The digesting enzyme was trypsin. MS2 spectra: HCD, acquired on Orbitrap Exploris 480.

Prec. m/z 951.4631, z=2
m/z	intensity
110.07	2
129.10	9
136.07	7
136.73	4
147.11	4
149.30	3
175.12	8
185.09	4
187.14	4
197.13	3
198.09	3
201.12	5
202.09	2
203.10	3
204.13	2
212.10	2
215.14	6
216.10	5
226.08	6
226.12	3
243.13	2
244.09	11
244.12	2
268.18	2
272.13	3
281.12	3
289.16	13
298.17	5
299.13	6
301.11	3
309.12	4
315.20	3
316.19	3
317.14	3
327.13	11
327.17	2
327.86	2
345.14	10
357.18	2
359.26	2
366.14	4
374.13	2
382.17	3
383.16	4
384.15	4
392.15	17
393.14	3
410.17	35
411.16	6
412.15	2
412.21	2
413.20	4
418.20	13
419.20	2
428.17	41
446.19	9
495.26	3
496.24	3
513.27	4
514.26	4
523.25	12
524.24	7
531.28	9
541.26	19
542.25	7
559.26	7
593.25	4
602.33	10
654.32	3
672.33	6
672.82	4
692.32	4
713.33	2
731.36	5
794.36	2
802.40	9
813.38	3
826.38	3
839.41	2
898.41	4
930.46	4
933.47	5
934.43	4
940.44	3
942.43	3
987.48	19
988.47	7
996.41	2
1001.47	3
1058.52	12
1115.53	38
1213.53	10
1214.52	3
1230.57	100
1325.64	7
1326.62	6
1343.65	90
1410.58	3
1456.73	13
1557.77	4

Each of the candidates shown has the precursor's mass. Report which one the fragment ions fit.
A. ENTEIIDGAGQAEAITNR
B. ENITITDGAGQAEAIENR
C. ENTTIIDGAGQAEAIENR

Answer: C

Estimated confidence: confident, 99%
What each peak is:
m/z 1230.57: y12
m/z 1343.65: y13
m/z 428.17: b4-18
m/z 1115.53: y11
m/z 987.48: y9
m/z 541.26: b5-18
m/z 418.20: y3
m/z 289.16: y2
m/z 1456.73: y14
m/z 1058.52: y10
m/z 327.13: b3-18
m/z 244.09: b2
m/z 345.14: b3
m/z 602.33: y5
m/z 1213.53: y12-17
m/z 531.28: y4
m/z 446.19: b4
m/z 802.40: y7
m/z 175.12: y1
m/z 559.26: b5
m/z 1325.64: y13-18
m/z 542.25: b5-17
m/z 215.14: int. TI
m/z 226.08: b2-18
m/z 1326.62: y13-17
m/z 672.33: y13^2
m/z 731.36: y6
m/z 298.17: int. TTI-18
m/z 216.10: a2
m/z 187.14: int. TI-28
m/z 513.27: y4-18
m/z 1557.77: y15
m/z 185.09: int. TT-18
m/z 898.41: b9-17
m/z 514.26: y4-17
m/z 930.46: y8
m/z 316.19: int. TTI
m/z 317.14: a3
m/z 301.11: int. DGAG
m/z 197.13: int. TI-18
m/z 826.38: b8-18
m/z 203.10: int. TT
m/z 272.13: y2-17
m/z 357.18: int. IEN
m/z 243.13: int. IE